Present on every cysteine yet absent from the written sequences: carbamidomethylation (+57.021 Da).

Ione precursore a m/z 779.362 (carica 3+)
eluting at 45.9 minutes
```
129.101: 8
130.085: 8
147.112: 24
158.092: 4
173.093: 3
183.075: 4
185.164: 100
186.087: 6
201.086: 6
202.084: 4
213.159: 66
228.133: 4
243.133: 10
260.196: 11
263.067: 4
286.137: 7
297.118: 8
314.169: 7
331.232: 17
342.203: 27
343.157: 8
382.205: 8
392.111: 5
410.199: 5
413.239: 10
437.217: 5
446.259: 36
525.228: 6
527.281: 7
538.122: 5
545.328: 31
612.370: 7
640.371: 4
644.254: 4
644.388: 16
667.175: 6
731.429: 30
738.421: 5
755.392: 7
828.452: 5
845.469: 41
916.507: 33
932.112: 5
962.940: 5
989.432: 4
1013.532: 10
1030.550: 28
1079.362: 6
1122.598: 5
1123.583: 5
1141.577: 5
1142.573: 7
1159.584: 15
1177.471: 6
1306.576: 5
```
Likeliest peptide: VLEAGGLDCDM(+15.99)ENANSVVDALK
Assignment confidence: 0.99
Also possible: none found
Mods: oxidation on M11 | Chemical formula: C95H158N26O38S2 | Calculated monoisotopic mass: 2335.0672 Da | Share of listed intensity explained: 89% | From protein: Large ribosomal subunit protein P2 (rplp-2.1, O01504) | Location: 26-47 | Precursor neutral mass: 2335.064 Da
Ions assigned:
| m/z | ion |
|---|---|
| 185.164 | a2+ |
| 213.159 | b2+ |
| 845.469 | y8+ |
| 446.259 | y4+ |
| 916.507 | y9+ |
| 545.328 | y5+ |
| 731.429 | y7+ |
| 1030.550 | y10+ |
| 342.203 | b3+ |
| 147.112 | y1+ |
| 331.232 | y3+ |
| 644.388 | y6+ |
| 1159.584 | y11+ |
| 260.196 | y2+ |
| 413.239 | b4+ |
| 243.133 | internal LE |
| 1013.532 | y10-NH3+ |
| 343.157 | internal GGLD |
| 130.085 | y1-NH3+ |
| 129.101 | y1-H2O+ |
| 1142.573 | y11-NH3+ |
| 527.281 | b6+ |
| 286.137 | internal GLD |
| 314.169 | internal LEA |
| 612.370 | a7+ |
| 755.392 | b8+ |
| 201.086 | internal EA |
| 1177.471 | b11+ |
| 186.087 | internal NA |
| 538.122 | internal DCDM(+15.99) |
| 392.111 | internal DM(+15.99)E |
| 828.452 | y8-NH3+ |
| 1141.577 | y11-H2O+ |
| 158.092 | internal NA-CO |
| 263.067 | internal DM(+15.99) |
| 640.371 | b7+ |
| 183.075 | internal EA-H2O |
| 989.432 | y19-NH3++ |
| 228.133 | internal GGL |
| 173.093 | internal EA-CO |

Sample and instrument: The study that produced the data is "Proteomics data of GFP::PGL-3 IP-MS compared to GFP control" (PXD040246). Organism(s): Caenorhabditis elegans. The sample: material: embryos; treatment: heat stress (26 °C); extract: GFP-Trap immunoprecipitation. The digesting enzyme was trypsin. Instrument and fragmentation method: Orbitrap Exploris 480, HCD.